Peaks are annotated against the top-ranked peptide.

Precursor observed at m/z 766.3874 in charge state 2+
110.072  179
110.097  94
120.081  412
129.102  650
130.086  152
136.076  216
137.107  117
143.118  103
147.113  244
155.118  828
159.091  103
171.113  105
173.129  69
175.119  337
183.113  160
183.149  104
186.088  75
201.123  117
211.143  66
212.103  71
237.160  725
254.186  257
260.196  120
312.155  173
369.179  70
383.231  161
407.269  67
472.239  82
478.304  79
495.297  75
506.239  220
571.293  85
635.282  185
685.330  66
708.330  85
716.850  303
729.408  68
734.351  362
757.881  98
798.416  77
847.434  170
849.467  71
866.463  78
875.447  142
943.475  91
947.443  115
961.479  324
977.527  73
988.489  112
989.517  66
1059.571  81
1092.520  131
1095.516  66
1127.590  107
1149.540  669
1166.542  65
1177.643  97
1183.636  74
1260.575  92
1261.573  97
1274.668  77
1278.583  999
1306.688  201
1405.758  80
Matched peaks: y1 = 175.12, y4 = 506.24, y5 = 635.28, y6 = 734.35, y7 = 847.43, y8 = 961.48, y9 = 1092.52, y10 = 1149.54, y11 = 1278.58, b2 = 254.19, b3 = 383.23, b5 = 571.29, b6 = 685.33, b7 = 798.42, y8-H2O = 943.48, y8-H2O(2+) = 472.24, y11-H2O = 1260.58, b2-NH3 = 237.16, y11-H2O isotope = 1261.57
Best match: (+26.02)-VKEGMNIVEAMER, 60%
Neutral mass: 1530.760 Da

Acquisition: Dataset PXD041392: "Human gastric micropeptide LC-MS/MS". The sample comes from Homo sapiens. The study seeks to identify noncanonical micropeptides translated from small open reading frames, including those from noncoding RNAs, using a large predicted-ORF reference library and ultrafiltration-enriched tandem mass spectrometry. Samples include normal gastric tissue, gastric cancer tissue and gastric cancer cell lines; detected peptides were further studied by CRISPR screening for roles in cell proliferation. Experimental condition: extract: 3-10 kDa ultrafiltration fraction. Cleavage enzyme: trypsin. Acquired on Orbitrap Fusion Lumos with HCD.